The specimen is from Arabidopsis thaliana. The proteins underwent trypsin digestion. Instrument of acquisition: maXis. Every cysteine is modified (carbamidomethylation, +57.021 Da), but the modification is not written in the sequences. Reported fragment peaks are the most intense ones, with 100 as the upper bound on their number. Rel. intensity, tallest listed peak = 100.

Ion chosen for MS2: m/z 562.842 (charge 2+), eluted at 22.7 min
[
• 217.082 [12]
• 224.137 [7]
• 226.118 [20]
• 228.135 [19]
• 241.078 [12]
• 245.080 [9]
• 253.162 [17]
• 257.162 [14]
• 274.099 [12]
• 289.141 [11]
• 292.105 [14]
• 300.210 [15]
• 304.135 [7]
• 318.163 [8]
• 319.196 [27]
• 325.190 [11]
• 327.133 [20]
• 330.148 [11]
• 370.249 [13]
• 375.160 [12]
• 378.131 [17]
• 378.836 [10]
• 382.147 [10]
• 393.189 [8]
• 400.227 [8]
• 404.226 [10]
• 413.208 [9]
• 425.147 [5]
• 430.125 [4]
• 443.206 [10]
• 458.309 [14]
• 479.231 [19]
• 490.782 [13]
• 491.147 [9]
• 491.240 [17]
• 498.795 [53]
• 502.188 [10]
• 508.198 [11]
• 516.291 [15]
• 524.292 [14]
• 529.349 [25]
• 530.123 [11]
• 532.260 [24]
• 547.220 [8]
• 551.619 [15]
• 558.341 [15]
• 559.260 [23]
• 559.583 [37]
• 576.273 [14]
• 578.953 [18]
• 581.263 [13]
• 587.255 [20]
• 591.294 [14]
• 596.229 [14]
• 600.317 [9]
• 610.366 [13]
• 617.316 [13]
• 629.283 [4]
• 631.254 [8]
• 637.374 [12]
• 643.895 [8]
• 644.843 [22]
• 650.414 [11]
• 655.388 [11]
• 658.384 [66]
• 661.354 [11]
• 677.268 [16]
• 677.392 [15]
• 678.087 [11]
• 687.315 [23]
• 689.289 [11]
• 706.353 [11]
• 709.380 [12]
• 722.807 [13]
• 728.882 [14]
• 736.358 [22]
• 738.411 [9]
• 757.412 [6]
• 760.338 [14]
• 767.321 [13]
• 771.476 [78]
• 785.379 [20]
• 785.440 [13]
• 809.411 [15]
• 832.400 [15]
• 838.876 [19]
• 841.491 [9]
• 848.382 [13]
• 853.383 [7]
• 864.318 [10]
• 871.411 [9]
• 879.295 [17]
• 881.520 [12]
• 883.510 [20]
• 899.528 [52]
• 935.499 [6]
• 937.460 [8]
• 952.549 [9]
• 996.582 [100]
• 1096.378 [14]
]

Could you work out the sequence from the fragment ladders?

With a charge of 2+, the precursor at m/z 562.842 amounts to 1123.669 Da as a neutral molecule.

For the y series, read from the C-terminus and start from water plus a proton (19.018):
y(n) 458.309: +439.291 = a gap, not read here
y(n) 529.349: +71.040 = A
y(n) 658.384: +129.035 = E
y(n) 771.476: +113.092 = L/I
y(n) 899.528: +128.052 = Q
y(n) 996.582: +97.054 = P
Remaining mass between the last y ion and MH+: 128.09 = K

That gives KPQLEA[439.291]; these steps do not settle the rest. Read L as L or I.

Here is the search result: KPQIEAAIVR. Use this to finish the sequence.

439.291 = AIVR (calculated 439.291)
Peptide mass: 1123.671 Da (calculated).

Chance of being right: 0.99
Peak labels: y2-NH3 at 257.162, b6-H2O^2 at 325.190, y3-NH3 at 370.249, y4 at 458.309, y9^2 at 498.795, y5 at 529.349, y6 at 658.384, b7 at 738.411, y7 at 771.476, y8-H2O at 881.520, y8 at 899.528, y9 at 996.582